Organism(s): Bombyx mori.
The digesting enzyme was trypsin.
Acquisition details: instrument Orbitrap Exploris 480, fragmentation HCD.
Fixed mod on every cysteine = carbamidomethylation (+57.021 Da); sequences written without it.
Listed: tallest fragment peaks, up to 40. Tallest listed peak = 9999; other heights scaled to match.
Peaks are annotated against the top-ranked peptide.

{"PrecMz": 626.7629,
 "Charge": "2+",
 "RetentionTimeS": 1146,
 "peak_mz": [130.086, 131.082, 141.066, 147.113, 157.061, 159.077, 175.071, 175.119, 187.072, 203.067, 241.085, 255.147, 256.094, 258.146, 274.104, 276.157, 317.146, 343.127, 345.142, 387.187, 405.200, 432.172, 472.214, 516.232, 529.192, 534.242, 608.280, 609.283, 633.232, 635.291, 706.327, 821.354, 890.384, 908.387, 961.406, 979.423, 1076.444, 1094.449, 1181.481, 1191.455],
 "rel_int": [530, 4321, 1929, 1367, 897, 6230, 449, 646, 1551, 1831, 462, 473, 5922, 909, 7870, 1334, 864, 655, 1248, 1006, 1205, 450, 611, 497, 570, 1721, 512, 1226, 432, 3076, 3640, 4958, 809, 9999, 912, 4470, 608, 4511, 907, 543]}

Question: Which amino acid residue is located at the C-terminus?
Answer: The residue is lysine (K).

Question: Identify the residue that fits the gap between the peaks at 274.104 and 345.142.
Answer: gap=71.038; residue=alanine (A); residue mass=71.037

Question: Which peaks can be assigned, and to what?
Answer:
147.113,y1 +K
276.157,y2 +E
405.200,y3 +E
534.242,y4 +E
635.291,y5 +T
706.327,y6 +A
821.354,y7 +D
908.387,y8 +S
979.423,y9 +A
1094.449,y10 +D
1181.481,y11 +S
159.077,b2 +AS
274.104,b3 +D
345.142,b4 +A
432.172,b5 +S
130.086,y1-17
258.146,y2-18
387.187,y3-18
516.232,y4-18
890.384,y8-18
961.406,y9-18
1076.444,y10-18
141.066,b2-18
256.094,b3-18
529.192,b6-18
131.082,a2
317.146,a4
175.071,internal SD-28
187.072,internal DA
203.067,internal SD

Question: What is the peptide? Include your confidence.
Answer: ASDASDATEEEK 99%

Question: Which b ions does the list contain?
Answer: b2, b3, b4 and b5.

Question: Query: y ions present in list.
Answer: y1, y2, y3, y4, y5, y6, y7, y8, y9, y10 and y11.